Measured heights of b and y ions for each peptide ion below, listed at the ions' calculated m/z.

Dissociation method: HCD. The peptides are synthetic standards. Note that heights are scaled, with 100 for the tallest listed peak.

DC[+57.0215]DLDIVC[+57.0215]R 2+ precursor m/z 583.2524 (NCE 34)
175.119 100 y1
276.065 11 b2
335.150 7 y2
391.092 9 b3
434.218 9 y3
547.302 16 y4
662.329 21 y5
775.413 14 y6
890.440 27 y7

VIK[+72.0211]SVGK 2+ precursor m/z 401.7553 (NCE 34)
147.113 22 y1
204.134 48 y2
213.160 9 b2
295.679 2 y5²⁺
303.203 38 y3
352.221 8 y6²⁺
390.235 60 y4
413.276 3 b3
500.308 3 b4
590.351 100 y5
703.435 33 y6

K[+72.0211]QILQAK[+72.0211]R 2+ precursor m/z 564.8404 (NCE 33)
175.119 25 y1
329.182 53 b2
375.235 7 y2
442.266 24 b3
446.272 20 y3
555.350 2 b4
574.331 36 y4
687.415 69 y5
800.499 100 y6
928.557 24 y7

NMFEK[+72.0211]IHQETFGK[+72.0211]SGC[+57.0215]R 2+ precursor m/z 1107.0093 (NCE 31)
175.119 68 y1
246.091 78 b2
392.171 9 y3
393.159 76 b3
492.732 1 y8²⁺
522.202 68 b4
689.812 1 y11²⁺
722.318 100 b5
736.341 20 y6
835.402 59 b6
867.911 5 b13²⁺
911.427 24 b14²⁺
972.461 76 b7
984.457 2 y8
1100.519 47 b8
1229.562 39 b9
1330.610 9 b10
1477.678 16 b11
1534.699 6 b12
1734.816 17 b13
1821.848 16 b14
1967.928 3 y15

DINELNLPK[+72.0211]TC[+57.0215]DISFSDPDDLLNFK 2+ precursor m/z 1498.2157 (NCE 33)
147.113 13 y1
229.118 20 b2
343.161 33 b3
408.224 24 y3
472.204 51 b4
521.308 28 y4
585.288 21 b5
634.392 21 y5
699.331 15 b6
699.333 15 y12²⁺
812.415 40 b7
961.499 100 y8
1124.010 18 b19²⁺
1163.558 15 y10
1397.658 26 y12

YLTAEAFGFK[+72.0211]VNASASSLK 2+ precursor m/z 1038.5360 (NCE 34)
147.113 100 y1
260.197 35 y2
277.155 69 b2
347.229 47 y3
592.330 52 y6
777.410 87 y8
1280.684 71 y12
1498.790 58 y14

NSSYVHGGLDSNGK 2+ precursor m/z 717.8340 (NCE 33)
147.113 16 y1
202.082 48 b2
204.134 18 y2
289.114 15 b3
318.177 17 y3
405.209 28 y4
442.715 25 y9²⁺
452.178 17 b4
492.249 12 y10²⁺
520.236 10 y5
617.297 14 y12²⁺
633.320 7 y6
660.813 12 y13²⁺
688.305 11 b6
690.342 19 y7
747.363 87 y8
884.422 100 y9
983.490 30 y10
1030.459 24 b10
1146.554 11 y11
1233.586 10 y12

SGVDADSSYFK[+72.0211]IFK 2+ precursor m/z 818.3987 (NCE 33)
145.061 31 b2
147.113 33 y1
244.129 55 b3
294.181 61 y2
359.156 52 b4
407.265 51 y3
430.193 12 b5
545.220 9 b6
607.381 53 y4
754.450 49 y5
917.513 44 y6
1004.545 50 y7
1091.577 83 y8
1206.604 100 y9
1277.641 54 y10
1392.668 93 y11

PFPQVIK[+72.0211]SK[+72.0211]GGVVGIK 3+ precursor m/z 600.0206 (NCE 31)
147.113 30 y1
245.128 29 b2
260.197 6 y2
315.203 3 y7²⁺
317.218 32 y3
415.261 7 y8²⁺
416.287 19 y4
441.758 2 b7²⁺
458.777 7 y9²⁺
470.240 29 b4
515.355 4 y5
558.835 17 y10²⁺
569.308 53 b5
572.377 18 y6
585.332 3 b9²⁺
613.843 1 b10²⁺
615.377 3 y11²⁺
629.398 100 y7
642.353 4 b11²⁺
664.911 1 y12²⁺
682.392 33 b6
691.888 1 b12²⁺
728.940 1 y13²⁺
777.467 7 y14²⁺
829.514 26 y8
851.001 1 y15²⁺
882.508 13 b7
916.546 64 y9
969.540 6 b8
1116.662 24 y10
1169.656 1 b9
1226.678 1 b10
1229.746 4 y11
1283.699 3 b11
1328.815 2 y12
1382.768 1 b12
1456.873 1 y13
1538.858 1 b14

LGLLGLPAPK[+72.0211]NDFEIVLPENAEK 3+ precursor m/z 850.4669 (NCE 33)
147.113 6 y1
171.113 6 b2
276.155 4 y2
284.197 14 b3
344.169 6 y6²⁺
347.193 3 y3
397.281 4 b4
454.302 25 b5
461.235 15 y4
567.386 14 b6
571.309 3 y10²⁺
590.278 4 y5
631.361 2 b12²⁺
687.331 100 y6
735.476 9 b8
800.415 42 y7
859.436 3 y14²⁺
899.483 34 y8
907.962 5 y15²⁺
1012.567 23 y9
1141.610 17 y10
1261.715 5 b12
1288.678 3 y11
1517.748 3 y13
1537.826 6 b14

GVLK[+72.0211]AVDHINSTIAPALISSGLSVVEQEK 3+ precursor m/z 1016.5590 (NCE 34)
147.113 45 y1
157.097 22 b2
270.181 21 b3
276.155 18 y2
404.214 20 y3
470.297 21 b4
533.257 50 y4
541.334 21 b5
560.311 19 b10²⁺
632.325 56 y5
640.403 12 b6
654.351 11 b12²⁺
731.393 25 y6
818.425 47 y7
892.489 39 b8
988.531 49 y9
1005.573 57 b9
1075.563 37 y10
1119.616 34 b10
1162.595 100 y11
1206.648 28 b11
1275.679 38 y12
1289.690 48 y25²⁺
1307.695 35 b12
1388.763 16 y13
1420.779 37 b13
1491.817 81 b14
1556.853 34 y15

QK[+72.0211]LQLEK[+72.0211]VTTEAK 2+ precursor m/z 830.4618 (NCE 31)
147.113 30 y1
218.150 42 y2
329.182 100 b2
347.193 16 y3
442.266 57 b3
448.240 12 y4
506.787 4 b7²⁺
549.288 54 y5
570.325 13 b4
648.356 18 y6
666.374 14 y11²⁺
683.409 4 b5
766.432 2 y12²⁺
848.472 32 y7
977.515 52 y8
1012.567 8 b7
1090.599 45 y9
1111.636 1 b8
1218.658 32 y10
1313.731 1 b10
1331.742 49 y11

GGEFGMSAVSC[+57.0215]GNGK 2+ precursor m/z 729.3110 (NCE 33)
115.050 20 b2
147.113 11 y1
204.134 11 y2
244.093 51 b3
318.177 8 y3
375.199 24 y4
391.161 4 b4
448.183 10 b5
535.229 30 y5
579.223 5 b6
622.261 98 y6
666.255 2 b7
721.330 46 y7
737.292 4 b8
792.367 44 y8
836.361 2 b9
879.399 100 y9
1010.439 27 y10
1067.461 74 y11
1214.529 12 y12

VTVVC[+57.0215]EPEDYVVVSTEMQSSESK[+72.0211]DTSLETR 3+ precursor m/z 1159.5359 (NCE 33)
175.119 29 y1
201.123 22 b2
276.167 86 y2
300.192 19 b3
399.260 21 b4
405.209 71 y3
518.293 35 y4
605.325 53 y5
706.373 70 y6
821.400 75 y7
1021.516 37 y8
1108.548 100 y9
1237.591 35 y10
1324.623 80 y11
1411.655 100 y12
1539.713 34 y13
1670.754 34 y14
1987.876 11 y17